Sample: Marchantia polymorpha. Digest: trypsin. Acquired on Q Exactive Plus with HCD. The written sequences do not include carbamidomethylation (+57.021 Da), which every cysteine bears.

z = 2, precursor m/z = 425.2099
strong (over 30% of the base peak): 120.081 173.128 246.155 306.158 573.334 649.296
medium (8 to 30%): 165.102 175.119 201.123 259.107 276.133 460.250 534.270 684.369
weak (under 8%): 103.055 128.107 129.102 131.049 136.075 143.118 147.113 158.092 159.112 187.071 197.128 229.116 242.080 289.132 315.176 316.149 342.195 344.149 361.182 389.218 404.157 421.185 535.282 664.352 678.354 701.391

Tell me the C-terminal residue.
It is arginine (R).

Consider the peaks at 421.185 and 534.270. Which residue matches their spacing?
With a residue mass of 113.084, leucine or isoleucine (L/I) matches the gap of 113.085.

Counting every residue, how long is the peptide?
Residue count: 7.

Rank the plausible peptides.
SLDIDMR
Certainty: confident

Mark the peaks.
y1-NH3 at 158.09; a2 at 173.13; y1 at 175.12; b2 at 201.12; int(LD) at 229.12; y2-NH3 at 289.13; y2 at 306.16; b3 at 316.15; y3-NH3 at 404.16; y3 at 421.19; y4 at 534.27; y5 at 649.30

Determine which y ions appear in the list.
y1, y2, y3, y4 and y5.

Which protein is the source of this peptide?
Uncharacterized protein (AXG93_2381s1380, A0A176VQ56), residues 270 to 276.

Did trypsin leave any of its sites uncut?
There are none.

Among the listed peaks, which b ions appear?
b2 and b3.